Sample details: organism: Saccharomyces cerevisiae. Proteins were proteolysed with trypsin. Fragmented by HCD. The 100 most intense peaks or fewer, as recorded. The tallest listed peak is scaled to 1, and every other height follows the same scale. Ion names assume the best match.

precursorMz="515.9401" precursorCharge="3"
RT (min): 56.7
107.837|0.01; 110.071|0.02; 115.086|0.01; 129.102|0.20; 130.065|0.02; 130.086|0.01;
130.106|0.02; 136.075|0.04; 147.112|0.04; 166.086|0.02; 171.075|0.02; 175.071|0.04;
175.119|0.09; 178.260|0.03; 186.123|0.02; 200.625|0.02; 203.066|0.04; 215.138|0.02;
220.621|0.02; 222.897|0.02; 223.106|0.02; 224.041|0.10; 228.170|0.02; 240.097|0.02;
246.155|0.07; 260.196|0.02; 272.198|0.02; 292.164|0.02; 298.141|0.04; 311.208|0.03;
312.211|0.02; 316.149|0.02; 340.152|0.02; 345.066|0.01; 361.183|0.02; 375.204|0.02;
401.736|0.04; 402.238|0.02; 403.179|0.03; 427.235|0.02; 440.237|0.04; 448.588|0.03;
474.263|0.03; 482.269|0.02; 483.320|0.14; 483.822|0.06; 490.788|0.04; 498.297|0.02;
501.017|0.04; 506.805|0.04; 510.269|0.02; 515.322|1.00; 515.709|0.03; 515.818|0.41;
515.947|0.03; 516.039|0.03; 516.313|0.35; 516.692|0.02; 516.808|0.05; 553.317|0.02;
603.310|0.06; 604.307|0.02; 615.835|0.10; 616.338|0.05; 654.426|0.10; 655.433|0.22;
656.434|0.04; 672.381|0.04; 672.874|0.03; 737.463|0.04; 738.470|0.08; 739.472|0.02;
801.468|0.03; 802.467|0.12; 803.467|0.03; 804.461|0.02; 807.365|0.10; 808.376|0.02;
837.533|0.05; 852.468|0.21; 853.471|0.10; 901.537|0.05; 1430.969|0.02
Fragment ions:
ion	m/z
imm(H)	110.071
imm(Y)	136.075
a2	175.071
y1	175.119
b2	203.066
y3++	220.621
b3-H2O	298.141
b3	316.149
b4	403.179
y3	440.237
y11+++	448.588
y8-NH3++	482.269
y8++	490.788
precursor-NH3+++	510.269
y4	553.317
y10++	615.835
y10++ iso1	616.338
y11++	672.381
y7	852.468
y7 iso1	853.471
Best match: DSLSYKPTTLHQR
Chance of being right: 99%
PTMs: none
Molecular formula: C67H108N20O22
Theoretical neutral mass: 1544.7947 Da
Mass error: +2.4 ppm
Backbone bonds with an ion: 8 of 12
Observed mass: 1544.798 Da